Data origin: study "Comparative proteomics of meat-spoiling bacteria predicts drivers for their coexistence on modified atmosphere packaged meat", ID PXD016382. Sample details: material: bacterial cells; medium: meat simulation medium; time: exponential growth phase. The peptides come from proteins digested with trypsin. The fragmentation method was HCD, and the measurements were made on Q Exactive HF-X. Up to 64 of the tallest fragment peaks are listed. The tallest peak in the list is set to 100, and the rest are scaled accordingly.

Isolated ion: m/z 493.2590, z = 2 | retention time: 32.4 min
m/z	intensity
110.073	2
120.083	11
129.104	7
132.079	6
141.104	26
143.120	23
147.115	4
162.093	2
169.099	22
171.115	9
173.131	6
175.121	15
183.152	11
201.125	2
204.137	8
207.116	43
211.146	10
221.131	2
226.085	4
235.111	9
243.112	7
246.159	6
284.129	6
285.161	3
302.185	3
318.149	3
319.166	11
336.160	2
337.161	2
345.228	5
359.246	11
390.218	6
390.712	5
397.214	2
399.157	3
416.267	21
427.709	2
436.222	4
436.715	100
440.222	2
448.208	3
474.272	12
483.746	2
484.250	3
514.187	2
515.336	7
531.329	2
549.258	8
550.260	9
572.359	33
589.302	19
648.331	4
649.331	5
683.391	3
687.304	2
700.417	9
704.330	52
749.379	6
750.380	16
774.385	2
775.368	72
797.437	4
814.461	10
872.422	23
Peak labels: 175.121 y1 +R, 359.246 y3 +AI, 474.272 y4 +D, 589.302 y5 +D, 704.330 y6 +N(+0.98), 775.368 y7 +A, 872.422 y8 +P, 436.715 y8++, 211.146 b2 +IP, 397.214 b4 +AN(+0.98), 687.304 y6-NH3, 427.709 y8-H2O++, 183.152 a2, 484.250 precursor-H2O++, 141.104 int PA-CO, 169.099 int PA, 284.129 int PAN(+0.98), 399.157 int PAN(+0.98)D, 514.187 int PAN(+0.98)DD
Sequences that fit:
1) IPAN(+0.98)DDAIR, 99%
Share of listed intensity explained: 53%
Backbone bonds with an ion: 7 of 8
Neutral mass: 984.503 Da